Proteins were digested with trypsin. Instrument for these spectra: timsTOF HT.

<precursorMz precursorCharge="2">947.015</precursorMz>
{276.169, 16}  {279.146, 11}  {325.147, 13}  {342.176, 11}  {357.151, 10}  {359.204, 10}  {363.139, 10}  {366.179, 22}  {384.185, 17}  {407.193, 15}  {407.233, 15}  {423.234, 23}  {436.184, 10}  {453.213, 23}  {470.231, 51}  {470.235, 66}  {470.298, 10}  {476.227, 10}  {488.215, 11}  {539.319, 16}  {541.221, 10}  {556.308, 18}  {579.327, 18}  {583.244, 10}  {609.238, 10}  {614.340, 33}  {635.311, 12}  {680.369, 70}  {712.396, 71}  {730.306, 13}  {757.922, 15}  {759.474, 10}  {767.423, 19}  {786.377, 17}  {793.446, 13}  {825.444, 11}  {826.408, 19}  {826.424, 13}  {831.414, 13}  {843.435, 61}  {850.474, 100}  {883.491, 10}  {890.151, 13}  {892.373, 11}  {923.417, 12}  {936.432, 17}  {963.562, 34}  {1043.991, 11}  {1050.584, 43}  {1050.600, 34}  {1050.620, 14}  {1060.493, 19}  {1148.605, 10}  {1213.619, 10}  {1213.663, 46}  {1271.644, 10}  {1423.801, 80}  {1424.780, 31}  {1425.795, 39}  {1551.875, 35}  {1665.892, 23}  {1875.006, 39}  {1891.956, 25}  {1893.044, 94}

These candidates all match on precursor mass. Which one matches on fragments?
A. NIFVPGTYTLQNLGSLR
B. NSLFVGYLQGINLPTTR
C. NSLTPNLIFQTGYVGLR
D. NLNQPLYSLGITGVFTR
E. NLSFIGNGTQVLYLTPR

NLNQPLYSLGITGVFTR, labeled D. Matched b and y ions per candidate: 1 for A, 1 for B, 0 for C, 16 for D and 1 for E.

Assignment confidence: 99%
Fragment assignments: 276.169 [y2], 423.234 [y3], 579.327 [y5], 793.446 [y7], 850.474 [y8], 963.562 [y9], 1050.600 [y10], 1423.801 [y13], 712.396 [y13^2], 1551.875 [y14], 1665.892 [y15], 342.176 [b3], 470.235 [b4], 680.369 [b6], 843.435 [b7], 1213.663 [b11], 767.423 [y14-H2O^2], 325.147 [b3-NH3], 453.213 [b4-NH3], 826.408 [b7-NH3]